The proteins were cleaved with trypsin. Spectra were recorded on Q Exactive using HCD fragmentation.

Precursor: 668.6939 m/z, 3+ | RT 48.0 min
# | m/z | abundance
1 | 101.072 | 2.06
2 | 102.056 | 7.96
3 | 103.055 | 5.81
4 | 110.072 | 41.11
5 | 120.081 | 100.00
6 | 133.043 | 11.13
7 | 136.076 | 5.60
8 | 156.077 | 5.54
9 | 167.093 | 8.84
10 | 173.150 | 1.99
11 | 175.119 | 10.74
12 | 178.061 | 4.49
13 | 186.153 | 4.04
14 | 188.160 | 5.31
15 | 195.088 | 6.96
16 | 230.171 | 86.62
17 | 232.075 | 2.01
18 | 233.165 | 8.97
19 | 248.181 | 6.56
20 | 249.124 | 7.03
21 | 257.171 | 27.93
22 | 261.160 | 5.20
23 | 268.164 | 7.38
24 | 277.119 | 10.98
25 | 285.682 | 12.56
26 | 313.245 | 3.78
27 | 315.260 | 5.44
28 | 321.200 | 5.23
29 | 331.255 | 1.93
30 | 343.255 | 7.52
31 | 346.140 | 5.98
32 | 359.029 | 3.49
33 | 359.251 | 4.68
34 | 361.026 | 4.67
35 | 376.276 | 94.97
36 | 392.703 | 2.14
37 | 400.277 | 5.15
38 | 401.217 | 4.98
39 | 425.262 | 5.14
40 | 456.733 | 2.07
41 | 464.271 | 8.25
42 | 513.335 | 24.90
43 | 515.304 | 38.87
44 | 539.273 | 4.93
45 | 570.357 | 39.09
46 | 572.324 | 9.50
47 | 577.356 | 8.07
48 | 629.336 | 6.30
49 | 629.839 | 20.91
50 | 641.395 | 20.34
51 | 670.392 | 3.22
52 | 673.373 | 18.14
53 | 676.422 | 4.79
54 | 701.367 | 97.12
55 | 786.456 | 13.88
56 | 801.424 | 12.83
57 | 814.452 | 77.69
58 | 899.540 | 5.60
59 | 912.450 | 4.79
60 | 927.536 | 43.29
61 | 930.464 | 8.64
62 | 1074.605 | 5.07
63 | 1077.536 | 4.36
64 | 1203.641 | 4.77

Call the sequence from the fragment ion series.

The precursor m/z of 668.6939 at charge 3+ translates to a neutral mass of 2003.060 Da.

Reading from the C-terminal end, the y series starts at water plus a proton (19.018):
y1 376.276: +357.258 = K(+229.16)
y2 513.335: +137.059 = H
y3 570.357: +57.022 = G
y4 641.395: +71.038 = A
y5 801.424: +160.029 = C(+57.02)
y6 930.464: +129.040 = E
y7 1077.536: +147.072 = F
How far from the last y ion to MH+? 926.53 = an unassigned stretch

Start at 1.007 (a proton) and follow the b series from the N-terminus:
b1 343.255: +342.248 = L/I with the terminal +229.16
b2 400.277: +57.022 = G
b3 515.304: +115.027 = D
b4 572.324: +57.020 = G
b5 701.367: +129.043 = E
b6 814.452: +113.085 = L/I
b7 927.536: +113.084 = L/I
b8 1074.605: +147.069 = F
b9 1203.641: +129.036 = E

(+229.16)-LGDGELLFEC(+57.02)AGHK(+229.16), calculated mass 2003.055 Da, is the peptide that was matched. The masses do not tell L from I, so that choice is not read from the ladders.

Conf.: confident, 99%
Explained peaks: 102.056 Imm-E, 110.072 Imm-H, 120.081 Imm-F, 133.043 Imm-C(cam), 167.093 internal-GH-CO, 195.088 internal-GH, 230.171 tag ion, 232.075 internal-C(+57.02)A, 233.165 internal-LF-CO, 249.124 internal-FE-CO, 257.171 y2++, 261.160 internal-LF, 277.119 internal-FE, 285.682 y3++, 315.260 a1, 321.200 y4++, 343.255 b1, 359.251 y1-NH3, 376.276 y1, 392.703 y5-NH3++, 400.277 b2, 401.217 y5++, 456.733 y6-H2O++, 513.335 y2, 515.304 b3, 539.273 y7++, 570.357 y3, 572.324 b4, 641.395 y4, 673.373 a5, 701.367 b5, 786.456 a6, 801.424 y5, 814.452 b6, 899.540 a7, 912.450 y6-H2O, 927.536 b7, 930.464 y6, 1074.605 b8, 1077.536 y7, 1203.641 b9